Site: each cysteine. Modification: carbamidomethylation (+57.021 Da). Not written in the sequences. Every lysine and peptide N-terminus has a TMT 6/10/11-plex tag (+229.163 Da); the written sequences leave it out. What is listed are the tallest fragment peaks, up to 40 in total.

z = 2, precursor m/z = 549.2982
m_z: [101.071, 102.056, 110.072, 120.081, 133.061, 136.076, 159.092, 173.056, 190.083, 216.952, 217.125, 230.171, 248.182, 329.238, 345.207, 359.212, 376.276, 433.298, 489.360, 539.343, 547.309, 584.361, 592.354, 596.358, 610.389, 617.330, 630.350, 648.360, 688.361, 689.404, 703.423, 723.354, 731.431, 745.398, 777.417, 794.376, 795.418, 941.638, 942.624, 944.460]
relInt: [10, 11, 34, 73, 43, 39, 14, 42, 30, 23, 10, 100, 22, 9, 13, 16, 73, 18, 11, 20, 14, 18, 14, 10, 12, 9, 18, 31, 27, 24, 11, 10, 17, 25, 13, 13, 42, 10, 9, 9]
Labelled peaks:
133.061: y1
190.083: y2
547.309: b3
648.360: b4
173.056: y2-NH3
584.361: b4-CH4SO
630.350: b4-H2O
731.431: b5-CH4SO
777.417: b5-H2O
120.081: F immonium
230.171: tag ion
Suggested sequence: M(ox)AVTFIGN (near certain)
Monoisotopic mass: 1096.5790 Da; Matched intensity: 42%; Protein match: Tubulin beta-5 chain (Tubb5, P69897); Residues: 363-370; Species: Rattus norvegicus; Stretches of unproven order: M1-V3, F5-I6

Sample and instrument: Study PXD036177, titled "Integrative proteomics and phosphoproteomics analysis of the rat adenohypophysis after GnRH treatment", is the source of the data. This one is from Rattus norvegicus. Recorded for this sample: material: adenohypophysis; multiplexed conditions: negative control and GnRH (gonadorelin) treated. The enzyme used for digestion was trypsin. Spectra were acquired by HCD fragmentation; the instrument was Q Exactive HF.